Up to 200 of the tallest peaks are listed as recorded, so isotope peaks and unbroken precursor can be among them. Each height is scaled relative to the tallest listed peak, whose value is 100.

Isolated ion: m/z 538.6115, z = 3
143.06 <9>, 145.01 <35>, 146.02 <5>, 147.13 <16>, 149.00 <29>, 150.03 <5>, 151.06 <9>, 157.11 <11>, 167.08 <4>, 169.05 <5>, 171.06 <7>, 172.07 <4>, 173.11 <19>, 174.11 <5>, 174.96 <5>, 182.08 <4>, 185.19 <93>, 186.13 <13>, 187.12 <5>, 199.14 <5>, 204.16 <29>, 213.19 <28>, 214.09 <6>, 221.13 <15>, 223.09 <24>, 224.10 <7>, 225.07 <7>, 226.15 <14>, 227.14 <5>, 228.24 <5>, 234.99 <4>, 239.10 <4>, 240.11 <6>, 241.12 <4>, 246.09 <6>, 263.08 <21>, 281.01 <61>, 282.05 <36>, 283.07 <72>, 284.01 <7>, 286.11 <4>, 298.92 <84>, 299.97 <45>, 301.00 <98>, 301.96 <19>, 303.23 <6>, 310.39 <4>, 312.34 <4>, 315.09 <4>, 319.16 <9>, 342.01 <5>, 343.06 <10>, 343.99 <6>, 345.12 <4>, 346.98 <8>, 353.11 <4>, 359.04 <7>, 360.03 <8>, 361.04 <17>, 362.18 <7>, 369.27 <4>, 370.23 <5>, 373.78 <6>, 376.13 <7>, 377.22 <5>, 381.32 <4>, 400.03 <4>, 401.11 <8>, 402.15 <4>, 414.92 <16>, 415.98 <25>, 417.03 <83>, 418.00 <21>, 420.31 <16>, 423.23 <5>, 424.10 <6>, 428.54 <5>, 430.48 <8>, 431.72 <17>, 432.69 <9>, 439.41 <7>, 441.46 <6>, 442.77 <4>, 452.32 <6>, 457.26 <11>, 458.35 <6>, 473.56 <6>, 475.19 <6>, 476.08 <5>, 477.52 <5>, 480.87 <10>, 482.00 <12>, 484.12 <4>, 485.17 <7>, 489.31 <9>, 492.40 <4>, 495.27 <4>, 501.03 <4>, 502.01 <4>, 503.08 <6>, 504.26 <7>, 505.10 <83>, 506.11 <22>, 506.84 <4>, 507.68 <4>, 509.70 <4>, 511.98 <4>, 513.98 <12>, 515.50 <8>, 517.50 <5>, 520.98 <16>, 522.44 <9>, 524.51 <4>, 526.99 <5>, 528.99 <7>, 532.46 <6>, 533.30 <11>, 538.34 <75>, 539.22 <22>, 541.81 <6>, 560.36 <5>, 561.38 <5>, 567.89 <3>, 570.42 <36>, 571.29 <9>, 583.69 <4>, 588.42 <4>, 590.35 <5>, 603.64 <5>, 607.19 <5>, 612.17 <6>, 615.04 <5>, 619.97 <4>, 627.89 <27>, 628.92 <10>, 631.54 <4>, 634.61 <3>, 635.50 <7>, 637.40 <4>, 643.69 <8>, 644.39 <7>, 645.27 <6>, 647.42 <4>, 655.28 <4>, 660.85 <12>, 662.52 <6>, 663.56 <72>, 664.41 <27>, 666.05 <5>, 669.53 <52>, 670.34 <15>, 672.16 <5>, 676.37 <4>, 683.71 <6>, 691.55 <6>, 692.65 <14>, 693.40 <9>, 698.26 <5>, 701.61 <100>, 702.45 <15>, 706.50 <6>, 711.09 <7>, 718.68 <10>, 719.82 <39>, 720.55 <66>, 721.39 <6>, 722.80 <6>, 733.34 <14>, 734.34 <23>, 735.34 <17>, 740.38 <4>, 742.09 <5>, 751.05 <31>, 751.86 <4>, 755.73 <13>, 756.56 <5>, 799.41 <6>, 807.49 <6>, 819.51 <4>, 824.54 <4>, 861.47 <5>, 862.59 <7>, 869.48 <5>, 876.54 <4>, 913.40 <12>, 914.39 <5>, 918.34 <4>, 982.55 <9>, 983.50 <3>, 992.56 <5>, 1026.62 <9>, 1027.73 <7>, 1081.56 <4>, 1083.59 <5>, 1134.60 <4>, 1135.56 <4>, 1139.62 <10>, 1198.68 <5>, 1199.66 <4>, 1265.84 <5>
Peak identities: 147.13 [y1] | 204.16 [y2] | 319.16 [y3] | 420.31 [y4] | 533.30 [y5] | 799.41 [y7] | 913.40 [y8] | 1026.62 [y9] | 513.98 [y9^2+] | 343.06 [y9^3+] | 1139.62 [y10] | 570.42 [y10^2+] | 701.61 [y12^2+] | 751.05 [y13^2+] | 213.19 [b2] | 475.19 [b4] | 588.42 [b5] | 1081.56 [b9] | 734.34 [b13^2+] | 185.19 [a2] | 457.26 [y8^2+ or b4-H2O] | 914.39 [y8 isotope]
First choice: LVDM[Oxidation]ILNHEITDGK
ID confidence: 99%
Formula: C69H116N18O24S; Error: -0.2 ppm; Matched intensity: 18%; Backbone bonds with an ion: 11 of 13; Organism: Ruminiclostridium cellulolyticum; Observed mass: 1612.813 Da

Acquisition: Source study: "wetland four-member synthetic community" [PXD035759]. Sample details: organism: Ruminiclostridium cellulolyticum + Desulfovibrio vulgaris + Methanospirillum hungatei + Methanosaeta concilii; strain: H10 + Hildenborough + JF-1 + GP6; material: cells (quad-culture cell pellet); medium: modified VM medium with 10 g/L cellulose. The proteins had been digested by trypsin. The fragmentation method was HCD, and the measurements were made on LTQ Orbitrap Elite. Fragment m/z values are accurate only to about 0.5.